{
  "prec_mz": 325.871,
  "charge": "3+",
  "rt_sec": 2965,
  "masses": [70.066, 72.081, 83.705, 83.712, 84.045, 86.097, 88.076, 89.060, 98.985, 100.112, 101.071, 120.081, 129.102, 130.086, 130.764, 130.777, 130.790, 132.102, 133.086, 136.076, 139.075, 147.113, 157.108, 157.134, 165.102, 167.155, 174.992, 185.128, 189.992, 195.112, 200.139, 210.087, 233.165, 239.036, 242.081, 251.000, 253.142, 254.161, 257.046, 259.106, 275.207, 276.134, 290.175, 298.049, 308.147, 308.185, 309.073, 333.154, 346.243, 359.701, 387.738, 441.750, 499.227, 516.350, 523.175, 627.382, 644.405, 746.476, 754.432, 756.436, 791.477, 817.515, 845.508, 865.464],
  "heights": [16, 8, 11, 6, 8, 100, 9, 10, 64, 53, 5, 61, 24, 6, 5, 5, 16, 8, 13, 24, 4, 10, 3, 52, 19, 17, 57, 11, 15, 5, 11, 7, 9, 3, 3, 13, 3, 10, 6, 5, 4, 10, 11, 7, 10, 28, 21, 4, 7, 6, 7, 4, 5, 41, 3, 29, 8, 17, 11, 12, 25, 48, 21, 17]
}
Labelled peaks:
imm Q-NH3 84.045
imm L/I 86.097
imm Q 101.071
imm F 120.081
y1-H2O 129.102
y1-NH3 130.086
y1 147.113
a2 157.134
b2 185.128
y2 275.207
FQG internal 333.154
y3 346.243
y5 516.350
y6-NH3 627.382
y6 644.405
y7 791.477
Matches:
* ALFQGIAKK - near certain, 99%
Chemical formula: C46H78N12O11 | Share of listed intensity explained: 37% | Cleavages seen: 6 of 8 | Source protein: Peptidylprolyl isomerase domain and WD repeat-containing protein 1 (PPWD1, Q96BP3) | Stretches of unproven order: A1-L2, G5-I6

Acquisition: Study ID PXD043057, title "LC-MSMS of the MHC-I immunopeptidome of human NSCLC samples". Sampled organism(s): Homo sapiens. Sample details: material: lung tumor tissue; clinical group: non-small cell lung carcinoma; extract: MHC class I immunoprecipitation (W6/32), eluted peptides. Enzyme: none (no digestion step). Measured on orbitrap.